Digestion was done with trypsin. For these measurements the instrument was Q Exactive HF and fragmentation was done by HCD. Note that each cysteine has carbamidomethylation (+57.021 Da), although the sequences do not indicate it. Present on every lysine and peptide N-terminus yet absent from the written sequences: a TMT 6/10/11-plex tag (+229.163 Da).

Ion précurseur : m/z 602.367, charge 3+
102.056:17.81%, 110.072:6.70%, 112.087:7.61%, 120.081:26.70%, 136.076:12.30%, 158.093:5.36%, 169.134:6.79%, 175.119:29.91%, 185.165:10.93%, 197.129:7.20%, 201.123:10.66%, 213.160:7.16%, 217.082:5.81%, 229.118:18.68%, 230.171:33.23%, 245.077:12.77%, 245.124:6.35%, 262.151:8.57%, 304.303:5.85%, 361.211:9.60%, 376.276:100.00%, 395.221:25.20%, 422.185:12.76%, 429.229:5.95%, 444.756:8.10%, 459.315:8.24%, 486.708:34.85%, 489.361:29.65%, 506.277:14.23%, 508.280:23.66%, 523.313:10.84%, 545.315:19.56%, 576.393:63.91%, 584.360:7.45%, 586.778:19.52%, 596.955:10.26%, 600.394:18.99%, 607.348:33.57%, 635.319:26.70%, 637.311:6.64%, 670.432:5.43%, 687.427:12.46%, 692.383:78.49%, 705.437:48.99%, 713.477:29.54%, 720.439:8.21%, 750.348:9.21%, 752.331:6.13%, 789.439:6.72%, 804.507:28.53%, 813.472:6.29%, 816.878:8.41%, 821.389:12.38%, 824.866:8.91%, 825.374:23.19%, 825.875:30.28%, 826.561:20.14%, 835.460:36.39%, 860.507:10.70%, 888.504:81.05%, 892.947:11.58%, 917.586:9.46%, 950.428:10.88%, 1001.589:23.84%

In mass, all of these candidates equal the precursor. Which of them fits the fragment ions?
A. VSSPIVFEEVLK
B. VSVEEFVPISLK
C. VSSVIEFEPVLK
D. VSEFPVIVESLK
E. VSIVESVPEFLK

Option: D; peptide: VSEFPVIVESLK. For the b and y ions, the match counts are 2 for A, 3 for B, 2 for C, 11 for D and 2 for E.

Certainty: 99%
Annotated peaks:
y1+ 376.276
b6+ 888.504
b4+ 692.383
y3+ 576.393
y4+ 705.437
tag ion 230.171
y2+ 489.361
y5+ 804.507
imm(F) 120.081
b7+ 1001.589
b3+ 545.315
int VE 229.118
imm(E) 102.056
y4-H2O+ 687.427
int VI-CO 185.165
a6+ 860.507
int SL 201.123
y6+ 917.586
int PV 197.129
int VI 213.160
int PV-CO 169.134
b5+ 789.439
int SE 217.082